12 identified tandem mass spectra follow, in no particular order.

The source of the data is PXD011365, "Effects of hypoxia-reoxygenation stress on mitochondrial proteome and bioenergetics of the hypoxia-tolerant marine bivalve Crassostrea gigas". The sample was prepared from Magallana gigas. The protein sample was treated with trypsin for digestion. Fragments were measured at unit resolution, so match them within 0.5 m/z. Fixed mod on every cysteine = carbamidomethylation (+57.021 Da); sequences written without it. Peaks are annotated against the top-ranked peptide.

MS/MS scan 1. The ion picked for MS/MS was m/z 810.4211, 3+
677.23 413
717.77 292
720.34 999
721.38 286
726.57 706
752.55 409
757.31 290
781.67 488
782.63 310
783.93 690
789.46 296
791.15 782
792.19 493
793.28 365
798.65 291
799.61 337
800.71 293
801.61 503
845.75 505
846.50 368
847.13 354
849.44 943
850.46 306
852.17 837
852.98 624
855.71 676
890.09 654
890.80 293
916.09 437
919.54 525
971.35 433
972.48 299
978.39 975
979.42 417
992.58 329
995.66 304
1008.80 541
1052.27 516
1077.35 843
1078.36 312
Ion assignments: {"720.34": "y6", "849.44": "y7", "978.39": "y8", "1077.35": "y9", "752.55": "y13^2+", "677.23": "b12^2+", "726.57": "b13^2+", "791.15": "b14^2+", "855.71": "b15^2+", "717.77": "b13-H2O^2+ or b13-NH3^2+", "721.38": "y6 M+1", "850.46": "y7 M+1", "979.42": "y8 M+1", "1078.36": "y9 M+1"}
Candidates:
1. IKETPDLESIILVEEPSEEMK (prob. 90%)
Molecular formula: C106H177N23O39S; Intensity explained: 42%; Bond coverage: 5 of 20; Order not fixed by the main ion series: I1-E8, S9-L12, P16-K21

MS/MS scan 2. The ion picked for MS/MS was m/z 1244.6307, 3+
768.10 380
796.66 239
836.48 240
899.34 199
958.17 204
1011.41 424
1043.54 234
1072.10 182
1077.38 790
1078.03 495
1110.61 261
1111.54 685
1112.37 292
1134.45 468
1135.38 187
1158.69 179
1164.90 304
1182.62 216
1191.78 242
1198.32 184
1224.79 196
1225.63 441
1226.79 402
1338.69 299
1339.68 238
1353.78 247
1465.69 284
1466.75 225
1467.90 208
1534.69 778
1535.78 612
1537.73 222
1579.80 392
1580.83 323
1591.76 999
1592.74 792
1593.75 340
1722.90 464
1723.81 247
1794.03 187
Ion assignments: {"836.48": "y8", "1111.54": "y11", "1225.63": "y12", "1338.69": "y13", "1534.69": "y15", "768.10": "y15^2+", "1591.76": "y16", "796.66": "y16^2+", "1722.90": "y17", "1077.38": "y21^2+", "1134.45": "y22^2+", "1182.62": "b10", "1465.69": "b13", "1579.80": "b14", "1112.37": "y11 M+1", "1226.79": "y12 M+1", "1466.75": "b13 M+1", "1535.78": "y15 M+1", "1580.83": "b14 M+1", "1592.74": "y16 M+1", "1723.81": "y17 M+1"}
Candidates:
1. ELPDEDKIELAVINPAYVMGPVINGSMSTSSEVVK (prob. 90%)
Molecular formula: C163H267N39O56S2; Intensity explained: 67%; Bond coverage: 10 of 34; Order not fixed by the main ion series: E1-L10, A11-I13, P15-V18, P21-V22, G25-M27, S28-K35

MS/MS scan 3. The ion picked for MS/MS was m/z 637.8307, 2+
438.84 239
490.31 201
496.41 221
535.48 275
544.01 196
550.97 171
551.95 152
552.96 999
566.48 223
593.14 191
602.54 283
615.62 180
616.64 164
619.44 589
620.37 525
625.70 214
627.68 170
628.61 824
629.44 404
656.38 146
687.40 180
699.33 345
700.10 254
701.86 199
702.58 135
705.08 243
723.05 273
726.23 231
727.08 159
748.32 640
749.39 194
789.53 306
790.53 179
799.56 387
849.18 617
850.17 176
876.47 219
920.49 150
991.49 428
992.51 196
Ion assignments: {"490.31": "y4", "619.44": "y5", "748.32": "y6", "876.47": "y7", "438.84": "y7^2+", "991.49": "y8", "496.41": "y8^2+", "552.96": "y9^2+", "602.54": "y10^2+", "656.38": "b6", "550.97": "b10^2+", "628.61": "precursor-H2O^2+", "749.39": "y6 M+1", "992.51": "y8 M+1"}
Candidates:
1. AVIDKEEISDR (prob. 99%)
Molecular formula: C53H91N15O21; Intensity explained: 45%; Bond coverage: 8 of 10; Order not fixed by the main ion series: I8-D10

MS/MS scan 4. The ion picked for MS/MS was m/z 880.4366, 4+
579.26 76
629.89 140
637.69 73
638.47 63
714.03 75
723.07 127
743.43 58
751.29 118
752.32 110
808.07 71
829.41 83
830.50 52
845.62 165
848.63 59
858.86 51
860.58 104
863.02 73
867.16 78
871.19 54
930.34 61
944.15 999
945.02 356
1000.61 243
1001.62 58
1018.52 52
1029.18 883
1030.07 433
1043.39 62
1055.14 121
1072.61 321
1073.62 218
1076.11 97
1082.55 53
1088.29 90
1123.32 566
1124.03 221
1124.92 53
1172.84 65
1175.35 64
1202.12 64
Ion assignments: {"944.15": "y16^2+", "629.89": "y16^3+", "1000.61": "y17^2+", "1029.18": "y18^2+", "1072.61": "y19^2+", "1123.32": "y20^2+", "1172.84": "y21^2+", "1055.14": "y29^3+", "1088.29": "y30^3+", "829.41": "b7", "930.34": "b8", "1175.35": "b11", "808.07": "b16-H2O^2+", "830.50": "b7 M+1"}
Candidates:
1. AWVNQTETSTGVTSGLPYDVTTEQALKHEEVK (prob. 90%)
Molecular formula: C153H240N40O55; Intensity explained: 56%; Bond coverage: 10 of 31; Order not fixed by the main ion series: A1-W2, N4-E7, S9-G11, P17-K32

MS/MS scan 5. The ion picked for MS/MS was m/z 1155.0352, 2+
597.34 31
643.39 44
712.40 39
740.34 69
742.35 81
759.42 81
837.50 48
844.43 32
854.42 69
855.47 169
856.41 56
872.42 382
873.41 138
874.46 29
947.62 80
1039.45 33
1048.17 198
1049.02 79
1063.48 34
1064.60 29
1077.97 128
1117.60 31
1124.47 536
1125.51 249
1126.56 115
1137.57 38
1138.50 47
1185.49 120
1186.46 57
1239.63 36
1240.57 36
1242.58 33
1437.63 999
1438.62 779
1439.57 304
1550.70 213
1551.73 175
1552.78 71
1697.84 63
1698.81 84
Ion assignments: {"1124.47": "y9", "1239.63": "y10", "1437.63": "y12", "1550.70": "y13", "1697.84": "y14", "947.62": "y16^2+", "759.42": "b7", "872.42": "b8", "1185.49": "b11", "742.35": "b7-NH3", "854.42": "b8-H2O", "855.47": "b8-NH3", "844.43": "a8", "856.41": "b8-NH3 M+1", "873.41": "b8 M+1", "1125.51": "y9 M+1", "1186.46": "b11 M+1", "1438.62": "y12 M+1", "1551.73": "y13 M+1"}
Candidates:
1. ADDNPVFLPTDPPYTWMMAK (prob. 90%)
Molecular formula: C106H153N23O31S2; Intensity explained: 74%; Bond coverage: 6 of 19; Order not fixed by the main ion series: A1-N4, P5-V6, P9-T10, P12-K20

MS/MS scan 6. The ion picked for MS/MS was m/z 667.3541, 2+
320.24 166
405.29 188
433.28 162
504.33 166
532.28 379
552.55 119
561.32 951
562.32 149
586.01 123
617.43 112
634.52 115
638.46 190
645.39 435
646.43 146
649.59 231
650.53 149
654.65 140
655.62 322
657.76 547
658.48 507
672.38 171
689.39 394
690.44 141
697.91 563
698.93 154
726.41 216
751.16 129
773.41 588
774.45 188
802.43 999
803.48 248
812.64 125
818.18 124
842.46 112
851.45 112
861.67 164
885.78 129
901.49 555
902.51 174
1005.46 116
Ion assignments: {"561.32": "y5", "689.39": "y6", "802.43": "y7", "901.49": "y8", "320.24": "b3", "433.28": "b4", "532.28": "b5", "645.39": "b6", "773.41": "b7", "672.38": "y6-NH3", "405.29": "a4", "504.33": "a5", "617.43": "a6", "842.46": "a8", "658.48": "precursor-H2O^2+", "562.32": "y5 M+1", "646.43": "b6 M+1", "690.44": "y6 M+1", "774.45": "b7 M+1", "803.48": "y7 M+1", "902.51": "y8 M+1"}
Candidates:
1. FGDIVLQPDTTK (prob. 90%)
Molecular formula: C60H96N14O20; Intensity explained: 65%; Bond coverage: 5 of 11; Order not fixed by the main ion series: F1-D3, P8-K12

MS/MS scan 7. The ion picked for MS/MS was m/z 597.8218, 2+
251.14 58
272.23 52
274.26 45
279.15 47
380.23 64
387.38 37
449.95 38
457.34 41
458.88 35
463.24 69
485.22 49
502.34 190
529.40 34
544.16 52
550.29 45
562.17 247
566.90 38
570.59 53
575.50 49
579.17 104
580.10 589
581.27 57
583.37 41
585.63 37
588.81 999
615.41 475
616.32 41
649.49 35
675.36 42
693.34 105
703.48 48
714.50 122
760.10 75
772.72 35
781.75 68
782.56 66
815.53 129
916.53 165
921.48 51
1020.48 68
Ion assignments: {"274.26": "y2", "387.38": "y3", "502.34": "y4", "615.41": "y5", "714.50": "y6", "815.53": "y7", "916.53": "y8", "458.88": "y8^2+", "279.15": "b2", "380.23": "b3", "580.10": "b5", "693.34": "b6", "921.48": "b8", "1020.48": "b9", "485.22": "y4-NH3", "463.24": "b4-H2O", "562.17": "b5-H2O", "675.36": "b6-H2O", "251.14": "a2", "588.81": "precursor-H2O^2+", "581.27": "b5 M+1", "616.32": "y5 M+1"}
Candidates:
1. DYTTVLDLVR (prob. 99%)
Molecular formula: C53H87N13O18; Intensity explained: 80%; Bond coverage: 8 of 9; Order not fixed by the main ion series: D1-Y2

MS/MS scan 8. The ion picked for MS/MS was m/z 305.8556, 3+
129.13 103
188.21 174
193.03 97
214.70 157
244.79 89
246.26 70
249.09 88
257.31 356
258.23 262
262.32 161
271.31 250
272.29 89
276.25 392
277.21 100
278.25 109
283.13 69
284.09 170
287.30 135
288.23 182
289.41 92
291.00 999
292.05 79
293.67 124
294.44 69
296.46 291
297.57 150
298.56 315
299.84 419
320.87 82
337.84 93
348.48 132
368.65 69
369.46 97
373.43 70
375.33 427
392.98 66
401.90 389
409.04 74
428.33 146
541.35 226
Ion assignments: {"276.25": "y2", "375.33": "y3", "188.21": "y3^2+", "244.79": "y4^2+", "337.84": "y6^2+", "401.90": "y7^2+", "428.33": "b4", "214.70": "b4^2+", "541.35": "b5", "271.31": "b5^2+", "320.87": "b6^2+", "129.13": "y1-H2O", "392.98": "y7-H2O^2+", "299.84": "precursor-H2O^3+"}
Candidates:
1. LKADLVEK (prob. 98%)
Molecular formula: C41H74N10O13; Intensity explained: 40%; Bond coverage: 5 of 7; Order not fixed by the main ion series: A3-D4, E7-K8

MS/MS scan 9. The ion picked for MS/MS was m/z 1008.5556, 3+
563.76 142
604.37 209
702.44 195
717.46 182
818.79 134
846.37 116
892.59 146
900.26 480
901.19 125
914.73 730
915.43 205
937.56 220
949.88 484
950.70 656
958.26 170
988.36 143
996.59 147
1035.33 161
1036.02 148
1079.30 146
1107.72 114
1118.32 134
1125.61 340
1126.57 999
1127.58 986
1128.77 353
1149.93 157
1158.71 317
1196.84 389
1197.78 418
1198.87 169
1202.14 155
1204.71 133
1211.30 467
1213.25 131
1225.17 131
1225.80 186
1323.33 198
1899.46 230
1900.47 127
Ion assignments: {"604.37": "y5", "717.46": "y6", "1126.57": "y10", "1225.80": "y11", "914.73": "y17^2+", "1035.33": "y20^2+", "1125.61": "b11", "1196.84": "b12", "818.79": "b17^2+", "900.26": "b18^2+", "937.56": "b9-H2O", "1107.72": "b11-H2O", "563.76": "y10^2+ or b11^2+", "949.88": "b19^2+ or y18^2+"}
Candidates:
1. TSLGEILLQGLAPDGGLYVPALQIPCLSK (prob. 90%)
Molecular formula: C137H227N33O41S; Intensity explained: 43%; Bond coverage: 8 of 28; Order not fixed by the main ion series: T1-Q9, G10-L11, P13-L17, P20-Q23, P25-K29

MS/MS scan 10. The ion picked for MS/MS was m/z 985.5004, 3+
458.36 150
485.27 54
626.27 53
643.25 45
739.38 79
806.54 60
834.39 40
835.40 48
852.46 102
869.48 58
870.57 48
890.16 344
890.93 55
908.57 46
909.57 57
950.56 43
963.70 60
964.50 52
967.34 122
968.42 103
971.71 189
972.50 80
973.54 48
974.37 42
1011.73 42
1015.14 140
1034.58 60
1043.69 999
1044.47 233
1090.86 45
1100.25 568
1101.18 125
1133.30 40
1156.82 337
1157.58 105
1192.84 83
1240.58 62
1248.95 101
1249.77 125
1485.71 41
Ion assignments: {"458.36": "y4", "890.16": "y16^2+", "971.71": "y17^2+", "1043.69": "y19^2+", "1100.25": "y20^2+", "1156.82": "y21^2+", "643.25": "b6", "869.48": "b8", "967.34": "b18^2+", "1034.58": "y19-H2O^2+", "626.27": "b6-NH3", "739.38": "b7-NH3", "852.46": "b8-NH3", "1133.30": "b21-H2O^2+", "1015.14": "y18^2+ or b19-H2O^2+", "1248.95": "b23^2+ or y23^2+"}
Candidates:
1. LDDNNALLGSYPIDDGM[+15.9949]IIHVVDPTIK (prob. 90%)
Molecular formula: C130H208N32O44S; Intensity explained: 67%; Bond coverage: 7 of 26; Order not fixed by the main ion series: L1-A6, G9-S10, P12-I18, I19-D23, P24-K27

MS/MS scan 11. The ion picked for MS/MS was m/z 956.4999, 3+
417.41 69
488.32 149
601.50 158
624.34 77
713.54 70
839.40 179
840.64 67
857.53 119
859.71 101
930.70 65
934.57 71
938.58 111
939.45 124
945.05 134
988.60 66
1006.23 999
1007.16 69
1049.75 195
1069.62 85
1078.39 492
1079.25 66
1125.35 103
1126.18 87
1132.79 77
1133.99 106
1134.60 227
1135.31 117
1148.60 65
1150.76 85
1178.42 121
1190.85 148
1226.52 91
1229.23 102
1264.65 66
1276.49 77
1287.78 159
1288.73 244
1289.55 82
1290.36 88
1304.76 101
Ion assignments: {"417.41": "y4", "488.32": "y5", "601.50": "y6", "988.60": "y9", "1148.60": "y10", "1276.49": "y11", "859.71": "y15^2+", "1006.23": "y18^2+", "1049.75": "y19^2+", "1078.39": "y20^2+", "1178.42": "y22^2+", "713.54": "b7", "857.53": "b9", "1150.76": "b12", "1133.99": "b21^2+", "1190.85": "b22^2+", "1226.52": "b23^2+", "1290.36": "b24^2+", "839.40": "b9-H2O", "1132.79": "b12-H2O", "1125.35": "b21-H2O^2+"}
Candidates:
1. VQLATSIGSPPVSLLQQCCNILAQGGR (prob. 90%)
Molecular formula: C121H207N37O39S2; Intensity explained: 63%; Bond coverage: 12 of 26; Order not fixed by the main ion series: V1-T5, S6-I7, P10-V12, S13-Q16, C19-I21, G25-R27

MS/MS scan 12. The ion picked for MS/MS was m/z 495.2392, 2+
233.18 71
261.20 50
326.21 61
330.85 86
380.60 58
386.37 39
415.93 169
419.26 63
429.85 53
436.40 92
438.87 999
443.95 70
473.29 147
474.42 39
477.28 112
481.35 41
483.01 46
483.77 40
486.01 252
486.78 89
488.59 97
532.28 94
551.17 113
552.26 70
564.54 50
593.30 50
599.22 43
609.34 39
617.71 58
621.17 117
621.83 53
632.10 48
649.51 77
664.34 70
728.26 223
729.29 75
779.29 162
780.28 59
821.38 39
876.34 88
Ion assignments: {"436.40": "y3", "551.17": "y4", "664.34": "y5", "779.29": "y6", "876.34": "y7", "438.87": "y7^2+", "326.21": "b3", "419.26": "y3-NH3", "486.01": "precursor-H2O^2+", "780.28": "y6 M+1"}
Candidates:
1. LPDLDTCR (prob. 99%)
Molecular formula: C40H68N12O15S; Intensity explained: 47%; Bond coverage: 5 of 7; Order not fixed by the main ion series: T6-R8